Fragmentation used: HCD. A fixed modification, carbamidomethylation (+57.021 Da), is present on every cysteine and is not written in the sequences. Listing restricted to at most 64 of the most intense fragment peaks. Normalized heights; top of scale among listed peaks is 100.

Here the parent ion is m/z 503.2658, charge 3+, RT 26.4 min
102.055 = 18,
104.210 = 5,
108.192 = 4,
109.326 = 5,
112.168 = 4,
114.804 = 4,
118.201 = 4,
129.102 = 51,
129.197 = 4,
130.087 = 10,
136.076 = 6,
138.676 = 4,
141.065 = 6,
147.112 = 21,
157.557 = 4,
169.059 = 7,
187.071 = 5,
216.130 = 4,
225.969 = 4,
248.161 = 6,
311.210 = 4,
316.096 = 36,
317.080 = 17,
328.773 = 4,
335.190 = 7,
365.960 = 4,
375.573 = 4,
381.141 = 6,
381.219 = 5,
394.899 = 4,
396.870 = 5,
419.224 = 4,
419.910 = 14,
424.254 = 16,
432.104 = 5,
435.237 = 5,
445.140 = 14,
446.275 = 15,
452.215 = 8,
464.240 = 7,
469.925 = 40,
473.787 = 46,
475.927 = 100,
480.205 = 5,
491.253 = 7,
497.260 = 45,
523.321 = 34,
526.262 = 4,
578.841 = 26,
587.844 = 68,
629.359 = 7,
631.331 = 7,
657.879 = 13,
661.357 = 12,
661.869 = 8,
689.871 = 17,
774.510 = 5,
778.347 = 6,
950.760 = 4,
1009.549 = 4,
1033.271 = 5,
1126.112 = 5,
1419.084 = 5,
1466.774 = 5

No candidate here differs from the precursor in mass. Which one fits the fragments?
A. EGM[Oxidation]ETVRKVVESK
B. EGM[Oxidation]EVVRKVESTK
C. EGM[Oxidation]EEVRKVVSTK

B
Tally of matched b and y ions: 6 for A, 11 for B and 8 for C.

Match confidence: 99%
Assignments:
mz,ion
102.055,a1
129.102,y1-H2O
130.087,y1-NH3
147.112,y1
169.059,b2-H2O
187.071,b2
248.161,y2
316.096,b3-H2O
335.190,y3
424.254,y7^2
445.140,b4-H2O
464.240,y4
473.787,y8^2
497.260,p-H2O^3
523.321,y9^2
578.841,y10-H2O^2
587.844,y10^2
629.359,y11-CH4SO^2
661.357,y11^2
689.871,y12^2